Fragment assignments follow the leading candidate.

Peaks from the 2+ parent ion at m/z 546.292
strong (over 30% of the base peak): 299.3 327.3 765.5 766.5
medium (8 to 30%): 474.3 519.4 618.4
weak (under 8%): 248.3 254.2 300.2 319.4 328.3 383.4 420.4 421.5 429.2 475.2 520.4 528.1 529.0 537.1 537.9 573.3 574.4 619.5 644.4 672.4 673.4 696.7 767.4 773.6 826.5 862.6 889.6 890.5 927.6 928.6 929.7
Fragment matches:
| m/z | ion |
|---|---|
| 248.3 | y2 |
| 299.3 | a2 |
| 319.4 | y3 |
| 327.3 | b2 |
| 420.4 | y4 |
| 421.5 | y4 isotope |
| 474.3 | b3 |
| 475.2 | b3 isotope |
| 519.4 | y5 |
| 520.4 | y5 isotope |
| 573.3 | b4 |
| 574.4 | b4 isotope |
| 618.4 | y6 |
| 619.5 | y6 isotope |
| 672.4 | b5 |
| 673.4 | b5 isotope |
| 765.5 | y7 |
| 766.5 | y7 isotope |
| 826.5 | b7-H2O |
| 927.6 | b8-H2O |
| 928.6 | y8 |
| 929.7 | y8 isotope |
Leading candidate: YYFVVTATK, probability 99%
Elemental formula: C54H78N10O14
Calculated monoisotopic mass: 1090.5699 Da
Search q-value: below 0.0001

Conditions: The study covers Bathymodiolus thermophilus and Bathymodiolus azoricus. Recorded for this sample: material: gill tissue. Protease used: trypsin. Fragment m/z values are accurate only to about 0.5.